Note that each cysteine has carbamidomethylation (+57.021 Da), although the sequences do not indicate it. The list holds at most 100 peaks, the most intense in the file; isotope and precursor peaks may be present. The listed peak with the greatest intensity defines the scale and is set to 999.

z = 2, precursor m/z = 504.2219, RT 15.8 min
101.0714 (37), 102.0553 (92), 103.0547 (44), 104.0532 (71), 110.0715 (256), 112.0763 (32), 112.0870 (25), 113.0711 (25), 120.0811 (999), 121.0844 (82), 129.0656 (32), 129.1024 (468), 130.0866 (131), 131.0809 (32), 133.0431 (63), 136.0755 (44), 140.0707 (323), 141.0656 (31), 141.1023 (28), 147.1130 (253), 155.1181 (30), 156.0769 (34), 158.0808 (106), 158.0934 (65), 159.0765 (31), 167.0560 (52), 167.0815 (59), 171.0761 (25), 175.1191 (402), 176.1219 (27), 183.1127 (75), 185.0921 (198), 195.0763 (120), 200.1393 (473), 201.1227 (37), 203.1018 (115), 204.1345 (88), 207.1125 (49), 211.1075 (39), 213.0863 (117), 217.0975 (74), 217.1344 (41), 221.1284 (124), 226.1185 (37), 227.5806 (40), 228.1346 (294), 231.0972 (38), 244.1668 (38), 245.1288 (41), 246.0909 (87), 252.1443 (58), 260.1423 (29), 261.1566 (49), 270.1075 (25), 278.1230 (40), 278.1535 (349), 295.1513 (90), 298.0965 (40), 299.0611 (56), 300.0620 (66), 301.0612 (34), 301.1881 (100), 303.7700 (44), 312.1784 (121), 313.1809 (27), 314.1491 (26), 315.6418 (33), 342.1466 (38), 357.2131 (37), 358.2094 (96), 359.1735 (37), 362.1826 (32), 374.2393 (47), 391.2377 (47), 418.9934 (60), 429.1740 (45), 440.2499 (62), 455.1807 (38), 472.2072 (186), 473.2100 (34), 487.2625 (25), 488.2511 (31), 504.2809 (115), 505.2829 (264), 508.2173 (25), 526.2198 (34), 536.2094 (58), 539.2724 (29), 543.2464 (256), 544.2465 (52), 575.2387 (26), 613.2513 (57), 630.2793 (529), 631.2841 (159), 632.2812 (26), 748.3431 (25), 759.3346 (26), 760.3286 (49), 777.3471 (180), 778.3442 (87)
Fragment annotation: y1 +R = 175.1191, y2 +H = 312.1784, y3 +C = 472.2072, y4 +A = 543.2464, y5 +S = 630.2793, y5++ = 315.6418, y6 +F = 777.3471, b2 +ET = 231.0972, y1-NH3 = 158.0934, y2-NH3 = 295.1513, y3-NH3 = 455.1807, y4-NH3 = 526.2198, y5-NH3 = 613.2513, y6-H2O = 759.3346, b2-H2O = 213.0863, a1 = 102.0553, a2 = 203.1018, Imm-H = 110.0715, Imm-R-NH3 = 112.0870, Imm-F = 120.0811, Imm-C(cam) = 133.0431, Imm-F iso1 = 121.0844, y1 iso1 = 176.1219, y2 iso1 = 313.1809, y3 iso1 = 473.2100, y4 iso1 = 544.2465, y5 iso1 = 631.2841, y6 iso1 = 778.3442
Top hit: ETFSACHR - confident
Modifications: only the fixed ones
Chemical formula: C41H62N14O14S
Backbone bonds with an ion: 6 of 7
From protein: 6-pyruvoyl tetrahydrobiopterin synthase (pr, P48611)
Precursor neutral mass: 1006.429 Da

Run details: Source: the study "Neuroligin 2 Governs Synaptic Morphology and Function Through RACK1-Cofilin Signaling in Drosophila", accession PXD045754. Sample source (organism): Drosophila melanogaster. The sample: extract: affinity pull-down. The sample was digested using trypsin. Spectra were acquired by HCD fragmentation; the instrument was Q Exactive.